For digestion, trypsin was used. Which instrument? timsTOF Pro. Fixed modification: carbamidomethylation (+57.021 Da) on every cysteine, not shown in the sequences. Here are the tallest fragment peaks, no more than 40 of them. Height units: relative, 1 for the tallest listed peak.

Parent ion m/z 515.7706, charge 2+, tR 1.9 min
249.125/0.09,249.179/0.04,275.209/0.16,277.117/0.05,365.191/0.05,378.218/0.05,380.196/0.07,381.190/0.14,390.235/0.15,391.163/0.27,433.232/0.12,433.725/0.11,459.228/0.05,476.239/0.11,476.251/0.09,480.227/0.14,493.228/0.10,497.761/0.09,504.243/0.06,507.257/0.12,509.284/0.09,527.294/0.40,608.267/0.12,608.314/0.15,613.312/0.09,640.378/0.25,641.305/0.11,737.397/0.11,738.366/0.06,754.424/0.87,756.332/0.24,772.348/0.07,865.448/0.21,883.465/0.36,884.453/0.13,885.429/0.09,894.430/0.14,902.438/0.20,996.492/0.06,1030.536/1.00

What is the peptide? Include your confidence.
FENIHDKK, 0.99

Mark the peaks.
249.125 a2
275.209 y2
277.117 b2
365.191 NIH internal
381.190 HDK internal
390.235 y3
391.163 b3
433.232 y7-H2O(2+)
433.725 y7-NH3(2+)
476.251 a4
504.243 b4
507.257 p-NH3(2+)
509.284 y4-H2O
527.294 y4
613.312 a5
640.378 y5
641.305 b5
737.397 y6-NH3
754.424 y6
756.332 b6
865.448 y7-H2O
883.465 y7
1030.536 p

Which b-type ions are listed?
b2, b3, b4, b5 and b6.

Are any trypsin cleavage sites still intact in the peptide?
The peptide has 1, after K7.

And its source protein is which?
protein kinase C (JYZ213_LOCUS10457, A0A818XR00, Adineta steineri), residues 101 to 108; the same sequence is also encoded elsewhere (other genes: 9).